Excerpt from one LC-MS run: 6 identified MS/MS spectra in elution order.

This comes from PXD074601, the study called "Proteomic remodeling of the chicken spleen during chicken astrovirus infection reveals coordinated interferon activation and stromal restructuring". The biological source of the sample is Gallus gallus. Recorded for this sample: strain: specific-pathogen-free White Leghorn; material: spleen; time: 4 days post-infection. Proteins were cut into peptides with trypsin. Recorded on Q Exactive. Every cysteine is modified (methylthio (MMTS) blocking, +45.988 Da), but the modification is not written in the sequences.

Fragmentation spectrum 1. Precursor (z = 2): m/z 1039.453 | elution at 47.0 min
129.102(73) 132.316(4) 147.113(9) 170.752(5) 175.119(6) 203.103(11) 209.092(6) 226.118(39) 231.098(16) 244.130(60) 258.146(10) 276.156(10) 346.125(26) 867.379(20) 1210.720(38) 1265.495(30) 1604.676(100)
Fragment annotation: y1 +K (147.113), y2 +E (276.156), y11 (1265.495), y14 +PEI (1604.676), b2 +TE (231.098), b3 +D (346.125), y1-H2O (129.102), y2-H2O (258.146), a2 (203.103), int DK (244.130)
Interpretation: TEDKPEIEDVGSDEEEEK, 90%
Monoisotopic mass: 2076.8859 Da
Explained intensity: 74%
Neutral mass: 2076.891 Da

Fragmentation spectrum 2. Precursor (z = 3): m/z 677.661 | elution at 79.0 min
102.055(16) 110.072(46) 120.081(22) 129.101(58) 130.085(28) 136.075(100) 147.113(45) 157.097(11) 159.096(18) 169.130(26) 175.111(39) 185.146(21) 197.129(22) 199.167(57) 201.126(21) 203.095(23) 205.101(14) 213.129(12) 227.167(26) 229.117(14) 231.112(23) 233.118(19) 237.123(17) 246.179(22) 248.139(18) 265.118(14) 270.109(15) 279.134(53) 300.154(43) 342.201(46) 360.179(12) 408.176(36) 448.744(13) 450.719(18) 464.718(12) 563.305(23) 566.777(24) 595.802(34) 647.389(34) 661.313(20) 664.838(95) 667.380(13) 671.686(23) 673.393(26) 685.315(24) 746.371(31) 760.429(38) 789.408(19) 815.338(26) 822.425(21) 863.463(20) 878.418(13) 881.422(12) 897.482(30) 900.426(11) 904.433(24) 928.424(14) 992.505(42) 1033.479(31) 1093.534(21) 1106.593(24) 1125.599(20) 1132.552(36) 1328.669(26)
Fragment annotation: y5 (661.313), y6 +K (789.408), y7 +D (904.433), y8 +E (1033.479), y9 +V (1132.552), y9^2+ (566.777), y11 +PV (1328.669), y11^2+ (664.838), y12^2+ +Y (746.371), y14^2+ +TY (878.418), b7-H2O (881.422), a2 (248.139), imm E (102.055), imm F (120.081), imm Y (136.075)
Interpretation: QFTYYPVVEDKEEVER, 99%
Monoisotopic mass: 2029.9633 Da
Explained intensity: 28%
Neutral mass: 2029.961 Da

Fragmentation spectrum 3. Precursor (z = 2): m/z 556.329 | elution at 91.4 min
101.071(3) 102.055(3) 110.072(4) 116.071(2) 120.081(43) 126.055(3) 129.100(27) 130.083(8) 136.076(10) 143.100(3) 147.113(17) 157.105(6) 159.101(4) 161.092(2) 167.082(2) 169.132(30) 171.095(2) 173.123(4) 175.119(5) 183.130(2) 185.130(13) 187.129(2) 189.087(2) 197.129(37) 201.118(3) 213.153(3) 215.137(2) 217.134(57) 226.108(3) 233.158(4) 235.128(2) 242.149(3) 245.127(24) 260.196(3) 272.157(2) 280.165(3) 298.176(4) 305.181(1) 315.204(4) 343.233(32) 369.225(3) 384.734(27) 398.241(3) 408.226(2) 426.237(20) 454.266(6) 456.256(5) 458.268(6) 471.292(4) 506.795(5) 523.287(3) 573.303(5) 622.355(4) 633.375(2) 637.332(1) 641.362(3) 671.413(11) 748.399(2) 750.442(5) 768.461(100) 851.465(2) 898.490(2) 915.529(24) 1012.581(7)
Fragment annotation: y1 +K (147.113), y3 +PV (343.233), y4 +Q (471.292), y6 +SL (671.413), y7 +P (768.461), y7^2+ (384.734), y8 +F (915.529), y8^2+ (458.268), y9 +P (1012.581), y9^2+ (506.795), b2 +VP (197.129), b6 (641.362), y4-NH3 (454.266), a2 (169.132), int PF-CO (217.134), int LQ (242.149), int PF (245.127), int PSL-H2O (280.165), int PSL (298.176), int PSLQ (426.237), int PSLQP (523.287), int PSLQPV (622.355), imm Q (101.071), imm F (120.081)
Interpretation: VPFPSLQPVK, 99%
Monoisotopic mass: 1110.6437 Da
Explained intensity: 74%
Neutral mass: 1110.643 Da

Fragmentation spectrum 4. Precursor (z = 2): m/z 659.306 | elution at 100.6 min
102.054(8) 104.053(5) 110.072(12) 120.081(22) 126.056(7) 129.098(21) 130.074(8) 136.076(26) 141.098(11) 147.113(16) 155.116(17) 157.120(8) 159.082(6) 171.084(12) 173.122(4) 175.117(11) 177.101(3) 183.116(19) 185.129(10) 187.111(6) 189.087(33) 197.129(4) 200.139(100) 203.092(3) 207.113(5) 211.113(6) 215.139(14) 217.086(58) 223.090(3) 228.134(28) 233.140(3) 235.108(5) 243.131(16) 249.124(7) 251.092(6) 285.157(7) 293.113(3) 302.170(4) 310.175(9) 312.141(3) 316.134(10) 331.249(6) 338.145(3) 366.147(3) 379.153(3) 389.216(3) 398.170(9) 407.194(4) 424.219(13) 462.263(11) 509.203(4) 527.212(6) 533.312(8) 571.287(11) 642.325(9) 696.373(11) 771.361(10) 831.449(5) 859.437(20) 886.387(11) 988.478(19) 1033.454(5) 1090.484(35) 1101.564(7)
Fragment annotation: y1 +K (147.113), y2 +Y (310.175), y3 +N (424.219), y4 +F (571.287), y5 +A (642.325), y6 +E (771.361), y7 +D (886.387), y8 +F (1033.454), y9 +G (1090.484), b2 +NI (228.134), b3 +G (285.157), y3-NH3 (407.194), a2 (200.139), imm E (102.054), imm F (120.081), imm Y (136.076)
Interpretation: NIGFDEAFNYK, 99%
Monoisotopic mass: 1316.6037 Da
Explained intensity: 40%
Neutral mass: 1316.597 Da
Probably co-isolated: SEIEYYAMLAK, 2+, precursor 659.32. Ions: y5 (533.312), y6 (696.373), y7 (859.437), y8 (988.478), y9 (1101.564)

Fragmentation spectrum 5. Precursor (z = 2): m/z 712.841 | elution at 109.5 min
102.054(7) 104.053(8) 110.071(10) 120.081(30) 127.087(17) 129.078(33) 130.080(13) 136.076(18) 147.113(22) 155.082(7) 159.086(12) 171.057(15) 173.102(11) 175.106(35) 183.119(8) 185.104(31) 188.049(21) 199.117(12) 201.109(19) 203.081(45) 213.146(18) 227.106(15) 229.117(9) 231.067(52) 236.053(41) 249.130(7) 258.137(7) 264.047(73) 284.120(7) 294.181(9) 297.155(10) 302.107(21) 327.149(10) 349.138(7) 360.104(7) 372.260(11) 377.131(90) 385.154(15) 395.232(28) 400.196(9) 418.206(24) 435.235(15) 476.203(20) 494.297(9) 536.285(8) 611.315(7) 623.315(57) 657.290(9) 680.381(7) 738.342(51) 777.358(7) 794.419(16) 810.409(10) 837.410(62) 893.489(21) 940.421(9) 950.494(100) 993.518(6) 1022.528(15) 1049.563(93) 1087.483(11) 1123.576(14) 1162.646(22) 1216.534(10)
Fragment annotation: y1 +K (147.113), y2 +F (294.181), y3 +T (395.232), y4 +V (494.297), y5 +W (680.381), y6 +N (794.419), y7 +V (893.489), y8 +E (1022.528), y9 +T (1123.576), imm E (102.054), imm F (120.081)
Interpretation: DDATEVNWVTFK, 90%
Monoisotopic mass: 1423.6620 Da
Explained intensity: 13%
Neutral mass: 1423.667 Da
Probably co-isolated: NCIVLVDSTPYR, 2+, precursor 713.34. Ions: b2 (264.047), b3 (377.131), y3 (435.235), b4 (476.203), y4 (536.285), y5 (623.315), y6 (738.342), y7 (837.410), y8 (950.494), y9 (1049.563), y10 (1162.646)

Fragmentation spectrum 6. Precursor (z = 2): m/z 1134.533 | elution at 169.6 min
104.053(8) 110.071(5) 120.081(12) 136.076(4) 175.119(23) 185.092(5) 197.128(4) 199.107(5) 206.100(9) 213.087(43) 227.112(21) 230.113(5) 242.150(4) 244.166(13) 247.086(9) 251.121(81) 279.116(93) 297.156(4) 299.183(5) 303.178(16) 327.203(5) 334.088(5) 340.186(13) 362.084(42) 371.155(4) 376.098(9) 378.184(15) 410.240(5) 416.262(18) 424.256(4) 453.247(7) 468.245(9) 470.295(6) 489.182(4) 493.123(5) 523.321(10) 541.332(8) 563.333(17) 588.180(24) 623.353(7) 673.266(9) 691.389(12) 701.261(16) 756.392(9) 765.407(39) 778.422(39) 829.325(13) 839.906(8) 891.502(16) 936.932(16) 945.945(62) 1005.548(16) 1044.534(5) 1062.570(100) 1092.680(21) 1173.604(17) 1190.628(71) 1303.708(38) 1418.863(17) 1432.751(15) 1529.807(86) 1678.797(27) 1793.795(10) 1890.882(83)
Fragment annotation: y1 +R (175.119), y2 +Q (303.178), y3 +L (416.262), y4 +F (563.333), y5 +Q (691.389), y6 +S (778.422), y7 +L (891.502), y8 +N (1005.548), y9 +G (1062.570), y10 +Q (1190.628), y11 +L (1303.708), y12 +E (1432.751), y13 +P (1529.807), y13^2+ (765.407), y14 +C (1678.797), y14^2+ (839.906), y16 +PD (1890.882), y16^2+ (945.945), b2 +MF (279.116), b3 +V (378.184), y10-NH3 (1173.604), y16-H2O^2+ (936.932), a2 (251.121), int PD-CO (185.092), int VP (197.128), int PD (213.087), int LQ (242.150), int PEL (340.186), int PDC (362.084), int CPE (376.098), int PELQ (468.245), int CPEL (489.182), int PDCPE (588.180), int PDCPEL (701.261), imm M (104.053), imm F (120.081)
Interpretation: MFVPDCPELQGNLSQFLQR, 99%
Monoisotopic mass: 2267.0537 Da
Explained intensity: 83%
Neutral mass: 2267.051 Da